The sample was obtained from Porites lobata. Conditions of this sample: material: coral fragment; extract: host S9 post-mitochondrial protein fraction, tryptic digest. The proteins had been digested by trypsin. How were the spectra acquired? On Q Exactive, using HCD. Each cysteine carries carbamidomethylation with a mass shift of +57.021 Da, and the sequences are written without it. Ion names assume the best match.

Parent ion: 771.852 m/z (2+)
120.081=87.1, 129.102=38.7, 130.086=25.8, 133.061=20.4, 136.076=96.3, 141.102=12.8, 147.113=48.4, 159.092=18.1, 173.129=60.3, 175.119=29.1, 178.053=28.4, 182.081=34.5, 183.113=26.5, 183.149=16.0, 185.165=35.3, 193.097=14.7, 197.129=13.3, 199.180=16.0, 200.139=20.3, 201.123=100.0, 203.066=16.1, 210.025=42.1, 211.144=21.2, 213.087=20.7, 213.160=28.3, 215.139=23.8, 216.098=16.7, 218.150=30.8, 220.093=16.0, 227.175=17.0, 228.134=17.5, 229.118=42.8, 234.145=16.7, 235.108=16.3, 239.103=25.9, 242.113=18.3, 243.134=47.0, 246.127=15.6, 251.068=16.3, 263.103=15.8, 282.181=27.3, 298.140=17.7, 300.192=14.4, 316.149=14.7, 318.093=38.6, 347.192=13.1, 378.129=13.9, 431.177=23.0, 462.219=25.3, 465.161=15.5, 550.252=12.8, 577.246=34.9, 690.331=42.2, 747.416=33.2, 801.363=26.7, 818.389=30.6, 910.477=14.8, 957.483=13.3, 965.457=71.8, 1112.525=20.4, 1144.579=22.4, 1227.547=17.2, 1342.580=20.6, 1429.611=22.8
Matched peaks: b2 at 201.12; Imm-F at 120.08; y8 at 965.46; a2 at 173.13; y1 at 147.11; LD internal at 229.12; y6 at 690.33; y1-H2O at 129.10; SDD internal at 318.09; y5 at 577.25; y2 at 218.15; y7 at 818.39; y7-NH3 at 801.36; b2-H2O at 183.11; y1-NH3 at 130.09; y4 at 462.22; b4 at 431.18; y12 at 1429.61; y11 at 1342.58; y9 at 1112.53; y2-H2O at 200.14; b3-H2O at 298.14; y10 at 1227.55; DF-CO internal at 235.11; SD internal at 203.07; DF internal at 263.10; SDDF internal at 465.16; b3 at 316.15; DDF internal at 378.13; y3 at 347.19
Sequence: LSDDFFQLDDEAK
Posterior probability: 99%
PTMs: none; Chemical formula: C68H99N15O26; Backbone bonds with an ion: 12 of 12; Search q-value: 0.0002; Measured neutral mass: 1541.689 Da; Residues whose order the peaks leave open: none